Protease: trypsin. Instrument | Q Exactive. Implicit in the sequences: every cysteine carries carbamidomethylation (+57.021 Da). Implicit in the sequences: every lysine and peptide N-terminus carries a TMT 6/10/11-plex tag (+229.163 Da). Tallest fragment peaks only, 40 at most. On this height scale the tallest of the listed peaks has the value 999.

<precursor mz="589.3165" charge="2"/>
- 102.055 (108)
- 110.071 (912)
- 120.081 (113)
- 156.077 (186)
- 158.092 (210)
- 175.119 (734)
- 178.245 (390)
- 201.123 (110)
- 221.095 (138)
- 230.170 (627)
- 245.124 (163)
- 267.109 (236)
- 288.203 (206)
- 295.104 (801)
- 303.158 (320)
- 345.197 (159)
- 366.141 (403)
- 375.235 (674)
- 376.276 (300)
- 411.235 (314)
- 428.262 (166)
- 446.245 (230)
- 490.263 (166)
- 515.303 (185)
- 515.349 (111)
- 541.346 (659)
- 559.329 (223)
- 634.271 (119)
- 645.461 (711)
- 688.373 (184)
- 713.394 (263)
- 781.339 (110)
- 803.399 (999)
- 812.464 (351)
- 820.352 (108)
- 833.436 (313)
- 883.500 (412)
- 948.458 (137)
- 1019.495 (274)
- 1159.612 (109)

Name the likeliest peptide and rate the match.
DTIEDLSR (99%)

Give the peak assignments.
E immonium = 102.055 | y1-NH3 = 158.092 | y1 = 175.119 | cleaved tag = 230.170 | y2-NH3 = 245.124 | b1 = 345.197 | y3 = 375.235 | b2 = 446.245 | y4 = 490.263 | b3 = 559.329 | b4 = 688.373 | b5 = 803.399 | y7 = 833.436

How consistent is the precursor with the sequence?
The calculated m/z is 589.3167, so the error is -0.4 ppm.

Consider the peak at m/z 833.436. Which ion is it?
m/z 833.436 is assigned as y7, that is, the last 7 residues (TIEDLSR), charge 1+.

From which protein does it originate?
Threonine synthase-like 2 (THNSL2, Q86YJ6), residues 466 to 473.

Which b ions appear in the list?
b1, b2, b3, b4 and b5.